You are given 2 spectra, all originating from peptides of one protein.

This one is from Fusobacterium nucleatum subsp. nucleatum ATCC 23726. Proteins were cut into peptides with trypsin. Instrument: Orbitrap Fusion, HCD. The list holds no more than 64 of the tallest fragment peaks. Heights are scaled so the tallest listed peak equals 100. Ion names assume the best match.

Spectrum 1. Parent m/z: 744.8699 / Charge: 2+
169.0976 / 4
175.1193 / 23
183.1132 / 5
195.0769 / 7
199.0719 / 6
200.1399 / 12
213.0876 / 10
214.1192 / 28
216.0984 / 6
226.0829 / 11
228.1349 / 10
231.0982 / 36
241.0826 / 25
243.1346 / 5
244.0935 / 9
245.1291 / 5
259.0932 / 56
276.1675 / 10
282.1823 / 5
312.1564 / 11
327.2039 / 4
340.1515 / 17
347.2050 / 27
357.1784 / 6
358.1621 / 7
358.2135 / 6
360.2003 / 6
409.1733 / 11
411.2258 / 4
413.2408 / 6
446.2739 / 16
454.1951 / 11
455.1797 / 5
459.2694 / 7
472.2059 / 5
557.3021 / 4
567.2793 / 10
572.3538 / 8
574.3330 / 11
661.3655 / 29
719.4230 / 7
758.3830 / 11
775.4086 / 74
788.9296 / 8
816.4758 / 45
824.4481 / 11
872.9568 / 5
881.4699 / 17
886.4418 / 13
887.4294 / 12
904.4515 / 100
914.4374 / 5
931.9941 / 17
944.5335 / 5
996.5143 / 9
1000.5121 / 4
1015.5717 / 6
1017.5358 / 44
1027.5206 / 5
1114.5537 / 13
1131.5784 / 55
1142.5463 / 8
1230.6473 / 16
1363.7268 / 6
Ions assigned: {"175.1193": "y1 +R", "276.1675": "y2 +T", "347.2050": "y3 +A", "446.2739": "y4 +V", "574.3330": "y5 +Q", "661.3655": "y6 +S", "775.4086": "y7 +N", "904.4515": "y8 +E", "1017.5358": "y9 +L", "1131.5784": "y10 +N", "1230.6473": "y11 +V", "259.0932": "b2 +EE", "358.1621": "b3 +V", "472.2059": "b4 +N", "1142.5463": "b10", "557.3021": "y5-NH3", "758.3830": "y7-NH3", "886.4418": "y8-H2O", "887.4294": "y8-NH3", "1000.5121": "y9-NH3", "1114.5537": "y10-NH3", "241.0826": "b2-H2O", "340.1515": "b3-H2O", "454.1951": "b4-H2O", "455.1797": "b4-NH3", "567.2793": "b5-H2O", "231.0982": "a2", "200.1399": "int(NL-CO)", "214.1192": "int(VN)", "216.0984": "int(SQ)", "226.0829": "int(EN-H2O)", "228.1349": "int(NL)", "243.1346": "int(LE)", "244.0935": "int(EN)", "327.2039": "int(VNL)", "357.1784": "int(NLE)"}
Putative peptide: EEVNLENSQVATR
Chance of being right: 99%
Alternative assignments: -

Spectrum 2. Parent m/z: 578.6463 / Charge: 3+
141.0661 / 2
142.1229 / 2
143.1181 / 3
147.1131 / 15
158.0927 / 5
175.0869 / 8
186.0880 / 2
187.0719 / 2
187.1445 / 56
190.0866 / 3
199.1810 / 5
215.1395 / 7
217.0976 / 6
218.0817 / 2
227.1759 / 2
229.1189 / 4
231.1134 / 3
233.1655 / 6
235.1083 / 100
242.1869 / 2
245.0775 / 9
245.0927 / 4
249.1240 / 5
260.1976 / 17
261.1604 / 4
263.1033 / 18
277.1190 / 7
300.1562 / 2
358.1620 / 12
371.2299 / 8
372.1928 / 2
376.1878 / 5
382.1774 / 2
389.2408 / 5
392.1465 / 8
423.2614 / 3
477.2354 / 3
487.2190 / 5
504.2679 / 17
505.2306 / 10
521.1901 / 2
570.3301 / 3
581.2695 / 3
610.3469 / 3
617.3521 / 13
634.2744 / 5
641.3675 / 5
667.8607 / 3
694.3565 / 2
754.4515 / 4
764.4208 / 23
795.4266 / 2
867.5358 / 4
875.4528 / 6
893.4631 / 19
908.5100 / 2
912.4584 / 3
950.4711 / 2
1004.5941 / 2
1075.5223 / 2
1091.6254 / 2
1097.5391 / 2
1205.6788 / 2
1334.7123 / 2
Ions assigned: {"147.1131": "y1 +K", "260.1976": "y2 +I", "423.2614": "y3 +Y", "570.3301": "y4 +F", "641.3675": "y5 +A", "754.4515": "y6 +I", "867.5358": "y7 +L", "1004.5941": "y8 +H", "1091.6254": "y9 +S", "610.3469": "y11 2+ +GA", "1334.7123": "y12 +N(+0.98)", "667.8607": "y12 2+", "215.1395": "b2 +TI", "242.1869": "y2-H2O", "187.1445": "a2", "382.1774": "int(AFY)"}
Putative peptide: TINAN(+0.98)GASHLIAFYIK
Chance of being right: 98%
Alternative assignments: -

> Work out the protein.
Outer membrane autotransporter barrel domain protein (HMPREF0397_0489, D5RBA4).